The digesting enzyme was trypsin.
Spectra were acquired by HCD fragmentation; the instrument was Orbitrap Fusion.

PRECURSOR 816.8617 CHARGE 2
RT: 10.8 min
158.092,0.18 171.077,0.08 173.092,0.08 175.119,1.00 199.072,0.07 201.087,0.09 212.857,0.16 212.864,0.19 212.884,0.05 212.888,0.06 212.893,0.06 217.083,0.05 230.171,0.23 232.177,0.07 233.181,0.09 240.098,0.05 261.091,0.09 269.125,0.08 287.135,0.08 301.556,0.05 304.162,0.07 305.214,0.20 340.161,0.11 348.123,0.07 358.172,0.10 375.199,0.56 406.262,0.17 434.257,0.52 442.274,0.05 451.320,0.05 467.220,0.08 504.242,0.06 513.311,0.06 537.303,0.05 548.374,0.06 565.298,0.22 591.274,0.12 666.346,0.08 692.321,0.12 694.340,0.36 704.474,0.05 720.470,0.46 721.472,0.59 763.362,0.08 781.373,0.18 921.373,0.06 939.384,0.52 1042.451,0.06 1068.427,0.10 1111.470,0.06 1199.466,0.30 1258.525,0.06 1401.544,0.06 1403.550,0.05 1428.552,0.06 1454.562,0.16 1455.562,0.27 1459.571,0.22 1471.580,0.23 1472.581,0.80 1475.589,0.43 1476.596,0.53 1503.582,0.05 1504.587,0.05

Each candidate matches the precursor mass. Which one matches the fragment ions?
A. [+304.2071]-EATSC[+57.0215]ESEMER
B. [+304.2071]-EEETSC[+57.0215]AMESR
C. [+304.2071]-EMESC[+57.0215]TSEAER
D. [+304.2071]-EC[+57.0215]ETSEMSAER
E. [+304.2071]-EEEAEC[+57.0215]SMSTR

Final answer: C, [+304.2071]-EMESC[+57.0215]TSEAER.

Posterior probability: 99%
Explained peaks:
| m/z | ion |
|---|---|
| 175.12 | y1 |
| 304.16 | y2 |
| 375.20 | y3 |
| 504.24 | y4 |
| 591.27 | y5 |
| 692.32 | y6 |
| 939.38 | y8 |
| 1068.43 | y9 |
| 1199.47 | y10 |
| 434.26 | b1 |
| 565.30 | b2 |
| 694.34 | b3 |
| 781.37 | b4 |
| 1042.45 | b6 |
| 1258.53 | b8 |
| 158.09 | y1-NH3 |
| 287.14 | y2-NH3 |
| 358.17 | y3-NH3 |
| 921.37 | y8-H2O |
| 763.36 | b4-H2O |
| 1111.47 | b7-H2O |
| 406.26 | a1 |
| 537.30 | a2 |
| 666.35 | a3 |
| 173.09 | internal-EA-CO |
| 199.07 | internal-ES-H2O |
| 201.09 | internal-EA |
| 217.08 | internal-ES |
| 261.09 | internal-ME |
| 348.12 | internal-MES |
| 305.21 | cleaved tag |